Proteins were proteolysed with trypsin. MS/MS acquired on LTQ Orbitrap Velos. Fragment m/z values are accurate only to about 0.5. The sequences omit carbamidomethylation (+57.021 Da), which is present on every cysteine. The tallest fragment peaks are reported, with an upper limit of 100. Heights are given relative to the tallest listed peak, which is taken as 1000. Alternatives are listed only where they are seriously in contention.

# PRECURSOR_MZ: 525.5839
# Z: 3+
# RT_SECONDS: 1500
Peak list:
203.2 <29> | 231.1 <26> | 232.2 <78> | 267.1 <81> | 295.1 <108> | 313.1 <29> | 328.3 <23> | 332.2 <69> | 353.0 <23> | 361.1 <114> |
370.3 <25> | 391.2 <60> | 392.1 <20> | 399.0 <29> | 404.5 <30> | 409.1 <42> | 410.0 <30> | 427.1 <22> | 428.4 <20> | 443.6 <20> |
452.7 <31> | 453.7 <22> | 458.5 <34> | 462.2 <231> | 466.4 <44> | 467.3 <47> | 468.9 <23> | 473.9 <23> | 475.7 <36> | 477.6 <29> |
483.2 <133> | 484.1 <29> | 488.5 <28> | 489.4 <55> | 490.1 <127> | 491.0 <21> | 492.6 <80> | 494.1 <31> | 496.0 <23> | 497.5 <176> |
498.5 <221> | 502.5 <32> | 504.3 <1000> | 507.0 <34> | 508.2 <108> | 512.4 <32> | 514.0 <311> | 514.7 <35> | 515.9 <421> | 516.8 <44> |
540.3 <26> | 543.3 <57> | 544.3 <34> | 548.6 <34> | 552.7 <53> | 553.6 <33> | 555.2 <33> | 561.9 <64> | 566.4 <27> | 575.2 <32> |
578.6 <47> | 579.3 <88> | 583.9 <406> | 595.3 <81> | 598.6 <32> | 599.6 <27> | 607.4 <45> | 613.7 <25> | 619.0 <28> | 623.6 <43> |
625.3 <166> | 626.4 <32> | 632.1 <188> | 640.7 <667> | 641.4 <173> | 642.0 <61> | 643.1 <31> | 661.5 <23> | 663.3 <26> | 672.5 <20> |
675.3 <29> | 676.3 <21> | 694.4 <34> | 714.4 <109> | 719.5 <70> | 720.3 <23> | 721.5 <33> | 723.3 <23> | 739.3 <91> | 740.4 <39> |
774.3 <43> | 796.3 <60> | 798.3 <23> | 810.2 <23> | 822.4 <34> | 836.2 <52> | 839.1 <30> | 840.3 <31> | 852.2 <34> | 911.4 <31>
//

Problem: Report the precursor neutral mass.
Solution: From (m/z − 1.00728) × 3 we get 1573.730 Da.

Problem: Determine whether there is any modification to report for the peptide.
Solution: Modified: yes (oxidation on M1).

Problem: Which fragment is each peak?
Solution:
m/z 232.2: y2
m/z 267.1: a2
m/z 295.1: b2
m/z 361.1: y3
m/z 391.2: b3-H2O
m/z 409.1: b3
m/z 462.2: y4
m/z 583.9: y10(2+)
m/z 595.3: b5
m/z 625.3: y5
m/z 626.4: y5+i
m/z 640.7: y11(2+)
m/z 714.4: y12(2+)
m/z 723.3: b6
m/z 739.3: y6
m/z 740.4: y6+i

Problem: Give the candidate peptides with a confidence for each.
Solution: M[Oxidation]FNGEKINYTEGR
Assignment confidence: very strong, 99%
Lower-ranked matches: none in contention